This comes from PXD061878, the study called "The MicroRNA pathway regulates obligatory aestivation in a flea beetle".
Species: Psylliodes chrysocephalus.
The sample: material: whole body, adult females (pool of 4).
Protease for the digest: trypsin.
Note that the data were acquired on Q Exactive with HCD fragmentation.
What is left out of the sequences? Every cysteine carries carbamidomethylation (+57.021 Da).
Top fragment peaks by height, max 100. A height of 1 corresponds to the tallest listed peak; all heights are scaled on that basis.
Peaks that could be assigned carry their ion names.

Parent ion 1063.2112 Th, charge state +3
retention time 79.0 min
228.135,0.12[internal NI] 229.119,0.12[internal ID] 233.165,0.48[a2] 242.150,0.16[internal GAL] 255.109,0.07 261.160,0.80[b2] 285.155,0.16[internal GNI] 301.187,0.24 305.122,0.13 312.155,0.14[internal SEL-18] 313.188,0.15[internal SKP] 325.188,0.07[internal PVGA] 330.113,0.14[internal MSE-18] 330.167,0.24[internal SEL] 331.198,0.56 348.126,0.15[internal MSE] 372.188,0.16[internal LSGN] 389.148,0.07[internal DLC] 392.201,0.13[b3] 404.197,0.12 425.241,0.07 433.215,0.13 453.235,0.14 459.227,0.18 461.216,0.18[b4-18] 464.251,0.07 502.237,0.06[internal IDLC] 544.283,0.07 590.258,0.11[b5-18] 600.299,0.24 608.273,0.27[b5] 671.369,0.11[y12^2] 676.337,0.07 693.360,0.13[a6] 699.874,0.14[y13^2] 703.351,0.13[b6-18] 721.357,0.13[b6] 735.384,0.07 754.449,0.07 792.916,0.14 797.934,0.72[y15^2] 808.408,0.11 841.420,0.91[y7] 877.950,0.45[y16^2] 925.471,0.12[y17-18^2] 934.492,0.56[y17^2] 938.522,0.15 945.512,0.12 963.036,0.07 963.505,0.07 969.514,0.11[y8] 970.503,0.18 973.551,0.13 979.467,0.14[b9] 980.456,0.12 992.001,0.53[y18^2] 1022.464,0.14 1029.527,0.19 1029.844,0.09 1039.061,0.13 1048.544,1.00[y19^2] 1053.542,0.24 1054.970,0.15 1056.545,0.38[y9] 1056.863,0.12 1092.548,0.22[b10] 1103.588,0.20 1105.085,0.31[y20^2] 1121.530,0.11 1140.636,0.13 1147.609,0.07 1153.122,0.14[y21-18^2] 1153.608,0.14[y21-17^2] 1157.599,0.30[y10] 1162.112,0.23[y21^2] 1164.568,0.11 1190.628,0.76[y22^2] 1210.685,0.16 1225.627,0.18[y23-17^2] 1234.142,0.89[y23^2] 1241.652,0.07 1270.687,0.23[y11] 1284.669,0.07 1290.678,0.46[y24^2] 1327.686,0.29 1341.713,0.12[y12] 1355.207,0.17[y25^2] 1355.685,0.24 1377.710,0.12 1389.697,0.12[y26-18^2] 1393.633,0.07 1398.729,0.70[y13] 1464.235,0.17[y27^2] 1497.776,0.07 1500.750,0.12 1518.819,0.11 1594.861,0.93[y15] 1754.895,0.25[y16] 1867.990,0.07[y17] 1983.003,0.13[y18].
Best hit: LFMSELSGNIIDLCPVGALTSKPYSFTAR
Assignment confidence: secure
Precursor mass error: +0.8 ppm; Bond coverage: 20 of 28; Protein match: NADH-ubiquinone oxidoreductase 75 kDa subunit, mitochondrial (PSYICH_LOCUS8781, A0A9P0D0V9); Location: 222-250; Residues the ladder does not order: L1-F2, P15-V16, P23-R29